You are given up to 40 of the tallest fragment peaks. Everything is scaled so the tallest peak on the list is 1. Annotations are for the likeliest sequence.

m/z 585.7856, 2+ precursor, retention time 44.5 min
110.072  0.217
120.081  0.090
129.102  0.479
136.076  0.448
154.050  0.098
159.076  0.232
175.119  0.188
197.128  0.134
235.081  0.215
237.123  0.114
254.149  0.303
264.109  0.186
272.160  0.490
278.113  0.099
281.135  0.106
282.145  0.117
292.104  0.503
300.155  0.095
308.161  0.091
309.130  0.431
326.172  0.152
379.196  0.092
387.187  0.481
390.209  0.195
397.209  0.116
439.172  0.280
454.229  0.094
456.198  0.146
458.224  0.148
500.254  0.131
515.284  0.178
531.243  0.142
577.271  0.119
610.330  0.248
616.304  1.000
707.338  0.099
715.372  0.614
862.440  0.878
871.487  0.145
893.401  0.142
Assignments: 175.119 is y1 +R, 390.209 is y4 +AGS, 616.304 is y6 +PE, 715.372 is y7 +V, 862.440 is y8 +F, 500.254 is y9++ +H, 309.130 is b2 +[Carbamidomethyl]-NH, 456.198 is b3 +F, 292.104 is b2-NH3, 439.172 is b3-NH3, 281.135 is a2, 577.271 is precursor-NH3++, 197.128 is int. VP, 308.161 is int. VPE-H2O, 326.172 is int. VPE, 397.209 is int. VPEA, 110.072 is immonium H, 120.081 is immonium F
Candidates, best first:
1) [Carbamidomethyl]-NHFVPEAGSR (confidence 55%)
2) NH[Carbamidomethyl]FVPEAGSR (confidence 25%)
The doubt is over which residue is modified.

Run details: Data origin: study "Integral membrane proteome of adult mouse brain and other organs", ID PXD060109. The sample derives from Mus musculus. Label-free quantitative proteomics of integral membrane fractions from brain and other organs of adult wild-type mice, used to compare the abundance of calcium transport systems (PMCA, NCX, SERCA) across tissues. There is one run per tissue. Recorded for this sample: genotype: wild type; material: bladder; extract: integral membrane fraction (carbonate-extracted); time: adult. Digestion was done with trypsin.